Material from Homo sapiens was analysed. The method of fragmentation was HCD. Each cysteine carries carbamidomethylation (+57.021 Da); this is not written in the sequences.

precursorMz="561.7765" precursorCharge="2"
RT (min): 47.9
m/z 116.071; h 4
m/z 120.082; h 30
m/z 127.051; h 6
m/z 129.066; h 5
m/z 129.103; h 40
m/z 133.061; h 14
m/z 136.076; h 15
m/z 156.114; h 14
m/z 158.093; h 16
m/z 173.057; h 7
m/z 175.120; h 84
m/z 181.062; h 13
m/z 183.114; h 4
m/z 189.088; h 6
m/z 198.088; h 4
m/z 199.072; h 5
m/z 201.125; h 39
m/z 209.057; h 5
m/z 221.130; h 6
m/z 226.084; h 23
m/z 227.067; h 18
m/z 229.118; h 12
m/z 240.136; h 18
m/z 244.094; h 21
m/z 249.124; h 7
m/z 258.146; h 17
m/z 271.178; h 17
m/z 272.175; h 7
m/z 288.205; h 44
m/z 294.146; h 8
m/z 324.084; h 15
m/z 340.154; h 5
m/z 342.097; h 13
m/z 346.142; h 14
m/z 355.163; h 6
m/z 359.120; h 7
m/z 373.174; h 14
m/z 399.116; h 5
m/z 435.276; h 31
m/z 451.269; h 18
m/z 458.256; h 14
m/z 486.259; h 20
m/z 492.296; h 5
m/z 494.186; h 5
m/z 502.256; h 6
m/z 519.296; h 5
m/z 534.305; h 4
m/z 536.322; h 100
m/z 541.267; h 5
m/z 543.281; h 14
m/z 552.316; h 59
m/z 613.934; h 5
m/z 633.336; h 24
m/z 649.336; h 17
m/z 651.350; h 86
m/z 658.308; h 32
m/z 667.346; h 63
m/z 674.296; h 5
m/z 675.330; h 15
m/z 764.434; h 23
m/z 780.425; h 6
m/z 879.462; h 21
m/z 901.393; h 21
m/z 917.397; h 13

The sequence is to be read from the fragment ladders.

The neutral mass of the precursor (m/z 561.7765, 2+) is 1121.538 Da.

y ions: C-terminus first, starting mass water plus a proton (19.018):
y1 175.120: +156.102 = R
y2 288.205: +113.085 = L/I
y3 435.276: +147.071 = F
y4 536.322: +101.046 = T
y5 651.350: +115.028 = D
y6 764.434: +113.084 = L/I
y7 879.462: +115.028 = D
The whole peptide (MH+) lies 243.08 above the last y ion, matching a gap consistent with D + Q, or E + N, or G + W

The b series goes from the N-terminus, and its starting value is a proton (1.007):
b2 244.094: +243.087 = a gap consistent with D + Q, or E + N, or G + W
b3 359.120: +115.026 = D

What the steps support is <243.087>DLDTFLR; they leave the rest open. L = Leu or Ile.

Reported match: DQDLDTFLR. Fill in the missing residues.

The gap of 243.087 is DQ, calculated 243.086.
The whole peptide comes to 1121.535 Da, against 1121.538 measured.

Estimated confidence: high, 99%
Fragment matches: 120.082 immonium F; 158.093 y1-NH3; 175.120 y1; 201.125 internal-DL-CO; 221.130 internal-TF-CO; 226.084 b2-H2O; 227.067 b2-NH3; 229.118 internal-DL; 244.094 b2; 249.124 internal-TF; 271.178 y2-NH3; 288.205 y2; 342.097 b3-NH3; 359.120 b3; 435.276 y3; 519.296 y4-NH3; 536.322 y4; 633.336 y5-H2O; 651.350 y5; 764.434 y6; 879.462 y7